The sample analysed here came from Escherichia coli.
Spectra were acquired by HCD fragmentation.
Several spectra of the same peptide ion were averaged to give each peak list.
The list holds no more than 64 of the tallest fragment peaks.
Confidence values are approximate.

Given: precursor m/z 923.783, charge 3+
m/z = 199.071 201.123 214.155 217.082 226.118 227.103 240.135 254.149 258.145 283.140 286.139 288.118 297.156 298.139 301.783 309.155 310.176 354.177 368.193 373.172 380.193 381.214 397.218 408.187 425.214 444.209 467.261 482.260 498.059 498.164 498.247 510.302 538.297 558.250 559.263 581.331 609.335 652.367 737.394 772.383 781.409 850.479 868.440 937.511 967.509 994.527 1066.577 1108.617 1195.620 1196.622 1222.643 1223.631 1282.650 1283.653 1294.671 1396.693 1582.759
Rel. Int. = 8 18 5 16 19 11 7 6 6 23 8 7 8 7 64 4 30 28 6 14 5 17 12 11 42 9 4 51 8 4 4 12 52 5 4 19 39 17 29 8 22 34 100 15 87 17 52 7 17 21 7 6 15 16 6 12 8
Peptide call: GPQAALAQIS(ph)GLDANSEVVSEAVTAYK (confidence 75%); or GPQAALAQISGLDANS(ph)EVVSEAVTAYK (confidence 20%)
The site of the modification is ambiguous.
Protein: Mannitol-1-phosphate 5-dehydrogenase (mtlD, P09424)
Protein positions: 353-379
Organism: Escherichia coli
Peak annotations, assuming the first:
199.071 int. SE-H2O
201.123 int. VT
217.082 int. SE
226.118 int. PQ
283.140 b_3
286.139 int. GLD
288.118 int. SEA
297.156 int. PQA
310.176 y_2
354.177 b_4
368.193 int. PQAA
381.214 y_3
397.218 a_5
408.187 b_5-NH3
425.214 b_5
482.260 y_4
510.302 a_6
538.297 b_6
581.331 y_5
609.335 b_7
652.367 y_6
737.394 b_8
781.409 y_7
850.479 b_9
868.440 y_8
967.509 y_9
1066.577 y_10
1195.620 y_11
1196.622 y_11 isotope
1282.650 y_12
1283.653 y_12 isotope
1396.693 y_13
1582.759 y_15